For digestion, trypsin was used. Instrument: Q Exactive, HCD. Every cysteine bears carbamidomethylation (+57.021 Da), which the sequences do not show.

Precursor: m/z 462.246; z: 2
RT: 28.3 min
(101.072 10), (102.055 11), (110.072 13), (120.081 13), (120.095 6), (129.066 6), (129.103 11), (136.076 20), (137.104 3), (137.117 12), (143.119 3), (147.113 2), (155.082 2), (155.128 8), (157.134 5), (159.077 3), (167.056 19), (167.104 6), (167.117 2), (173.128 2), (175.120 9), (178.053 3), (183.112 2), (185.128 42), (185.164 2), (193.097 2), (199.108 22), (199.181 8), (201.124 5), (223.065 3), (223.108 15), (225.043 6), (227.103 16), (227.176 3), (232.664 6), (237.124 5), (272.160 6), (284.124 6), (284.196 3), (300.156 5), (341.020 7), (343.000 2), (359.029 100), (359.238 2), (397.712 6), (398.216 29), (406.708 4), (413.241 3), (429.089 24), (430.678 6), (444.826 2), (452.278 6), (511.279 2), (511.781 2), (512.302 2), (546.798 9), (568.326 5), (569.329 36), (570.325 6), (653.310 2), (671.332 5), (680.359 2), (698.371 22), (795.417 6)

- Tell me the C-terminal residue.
  That is arginine (R).

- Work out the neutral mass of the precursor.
  Mass (neutral) 922.477 Da, computed as (m/z − 1.00728) × 2.

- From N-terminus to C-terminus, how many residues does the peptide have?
  9 residues in total.

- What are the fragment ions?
  y1 +R(+10.01) at 185.128 | y2 +D at 300.156 | y3 +I at 413.241 | y4 +V at 512.302 | y5 +G at 569.329 | y6 +E at 698.371 | y7 +P at 795.417 | y7++ at 398.216 | b2 +GA at 129.066 | y1-H2O at 167.117 | y6-H2O at 680.359 | a2 at 101.072 | int PEG at 284.124 | Imm-E at 102.055

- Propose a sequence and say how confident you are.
  GAPEGVIDR(+10.01)
How sure: confident

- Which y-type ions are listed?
  y1, y2, y3, y4, y5, y6 and y7.